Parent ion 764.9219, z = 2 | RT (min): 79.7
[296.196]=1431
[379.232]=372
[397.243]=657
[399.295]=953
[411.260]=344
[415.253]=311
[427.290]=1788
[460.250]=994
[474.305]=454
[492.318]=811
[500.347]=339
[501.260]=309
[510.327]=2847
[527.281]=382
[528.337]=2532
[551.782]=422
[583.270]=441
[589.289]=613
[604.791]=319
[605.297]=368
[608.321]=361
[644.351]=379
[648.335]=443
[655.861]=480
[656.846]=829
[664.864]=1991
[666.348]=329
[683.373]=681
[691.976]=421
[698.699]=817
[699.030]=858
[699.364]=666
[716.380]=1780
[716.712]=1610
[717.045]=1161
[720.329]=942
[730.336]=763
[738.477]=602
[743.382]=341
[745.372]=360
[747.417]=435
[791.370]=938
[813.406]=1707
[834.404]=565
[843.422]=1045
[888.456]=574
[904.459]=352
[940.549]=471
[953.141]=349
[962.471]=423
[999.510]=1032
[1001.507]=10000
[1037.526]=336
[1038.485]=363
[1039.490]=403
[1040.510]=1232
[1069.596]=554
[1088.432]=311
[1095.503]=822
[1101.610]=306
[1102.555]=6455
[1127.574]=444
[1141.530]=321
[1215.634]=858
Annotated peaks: b3-H2O at 296.196 | a4 at 399.295 | b4 at 427.290 | y4 at 460.250 | a5 at 500.347 | y9++ at 501.260 | b5-H2O at 510.327 | b5 at 528.337 | y10++ at 551.782 | y5 at 589.289 | y11++ at 608.321 | y12-H2O++ at 655.861 | y12++ at 664.864 | y6 at 720.329 | b7 at 738.477 | y7 at 791.370 | y8 at 904.459 | b9 at 940.549 | y9 at 1001.507 | b10 at 1069.596 | y10 at 1102.555 | y11 at 1215.634
Leading candidate: VTLITPIAMEDGLR 0.99
PTMs: none | Chemical formula: C67H117N17O21S | Theoretical neutral mass: 1527.8331 Da | Mass error: -2.5 ppm | Cleavages seen: 9 of 13 | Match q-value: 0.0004 | Order taken from the database: V1-T2, D11-R14

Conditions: The protein sample was treated with trypsin for digestion. Fragmentation was carried out by CID, with LTQ Orbitrap Velos as the instrument.